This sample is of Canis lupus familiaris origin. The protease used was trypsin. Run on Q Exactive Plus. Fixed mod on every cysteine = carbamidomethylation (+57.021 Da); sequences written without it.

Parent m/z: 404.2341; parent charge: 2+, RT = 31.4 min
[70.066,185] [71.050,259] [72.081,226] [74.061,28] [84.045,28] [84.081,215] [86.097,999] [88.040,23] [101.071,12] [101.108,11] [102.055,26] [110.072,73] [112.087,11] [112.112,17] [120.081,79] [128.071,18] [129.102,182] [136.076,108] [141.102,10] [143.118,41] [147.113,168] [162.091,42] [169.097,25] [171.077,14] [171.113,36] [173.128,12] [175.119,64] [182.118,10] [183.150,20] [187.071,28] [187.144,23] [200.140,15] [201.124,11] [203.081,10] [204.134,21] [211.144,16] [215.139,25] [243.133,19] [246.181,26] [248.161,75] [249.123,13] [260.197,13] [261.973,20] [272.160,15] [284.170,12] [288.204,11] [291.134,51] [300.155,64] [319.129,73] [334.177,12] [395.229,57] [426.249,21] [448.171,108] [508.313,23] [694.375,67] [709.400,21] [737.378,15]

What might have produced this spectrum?
IGEIFTK 95%

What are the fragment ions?
* 86.097 = Imm-L/I
* 84.081 = Imm-K-NH3
* 129.102 = y1-H2O
* 147.113 = y1
* 120.081 = Imm-F
* 248.161 = y2
* 694.375 = y6
* 300.155 = b3
* 395.229 = y3
* 143.118 = a2
* 171.113 = b2
* 84.045 = Imm-E-H2O
* 187.071 = int GE
* 74.061 = Imm-T
* 102.055 = Imm-E
* 215.139 = int EI-CO
* 508.313 = y4
* 243.133 = int EI
* 272.160 = a3
* 249.123 = int FT
* 101.108 = Imm-K

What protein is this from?
Serpin B6 (SERPINB6, A0A8C0T7M8), residues 231 to 237 (not unique: other genes encoding it, 5).

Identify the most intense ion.
That peak, m/z 86.097, is Imm-L/I: the immonium ion of leucine or isoleucine.